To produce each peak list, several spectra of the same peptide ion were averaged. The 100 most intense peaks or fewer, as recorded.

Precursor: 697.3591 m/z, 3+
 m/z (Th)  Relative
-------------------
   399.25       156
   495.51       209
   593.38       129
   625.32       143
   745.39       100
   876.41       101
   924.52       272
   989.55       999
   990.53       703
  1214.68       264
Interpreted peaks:
mz,ion
593.38,y5
989.55,y8
495.51,y8++
1214.68,y10
876.41,b8
990.53,y8 isotope
Candidates, best first:
#1 MSELSQLSPQPLWDIFAK [60%]

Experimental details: Species of origin: Escherichia coli. Peptide fragmentation: HCD. Fragment tolerance: 0.5 m/z.